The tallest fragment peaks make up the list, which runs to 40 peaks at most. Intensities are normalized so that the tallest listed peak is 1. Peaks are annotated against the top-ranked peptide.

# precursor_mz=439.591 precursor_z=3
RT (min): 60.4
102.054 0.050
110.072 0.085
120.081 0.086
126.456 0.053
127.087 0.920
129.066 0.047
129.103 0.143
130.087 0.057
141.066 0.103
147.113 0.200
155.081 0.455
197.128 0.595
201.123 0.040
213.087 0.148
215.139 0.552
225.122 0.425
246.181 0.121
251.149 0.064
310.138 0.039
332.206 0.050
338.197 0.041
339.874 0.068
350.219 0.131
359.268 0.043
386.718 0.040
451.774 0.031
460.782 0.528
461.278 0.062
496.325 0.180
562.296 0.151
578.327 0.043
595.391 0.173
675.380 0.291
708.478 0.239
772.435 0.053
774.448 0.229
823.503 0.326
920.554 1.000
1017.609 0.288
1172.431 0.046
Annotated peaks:
| m/z | ion |
|---|---|
| 102.054 | a1 |
| 110.072 | H immonium |
| 127.087 | int. GP-CO |
| 129.103 | y1-H2O |
| 130.087 | y1-NH3 |
| 147.113 | y1 |
| 155.081 | int. GP |
| 213.087 | int. PD |
| 215.139 | a2 |
| 225.122 | b2-H2O |
| 246.181 | y2 |
| 251.149 | int. HL |
| 310.138 | int. PPD |
| 339.874 | y9^3 |
| 350.219 | int. LVH |
| 359.268 | y3 |
| 451.774 | y8-H2O^2 |
| 460.782 | y8^2 |
| 496.325 | y4 |
| 562.296 | int. PDLVH |
| 595.391 | y5 |
| 675.380 | int. PDLVHL |
| 708.478 | y6 |
| 823.503 | y7 |
| 920.554 | y8 |
| 1017.609 | y9 |
ID: ELGPPDLVHLVK - near certain
Backbone bonds with an ion: 9 of 11 | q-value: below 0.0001 | Precursor neutral mass: 1315.751 Da | Residues whose order the peaks leave open: E1-G3

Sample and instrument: organism=Sordaria macrospora. Proteolysis was carried out with trypsin.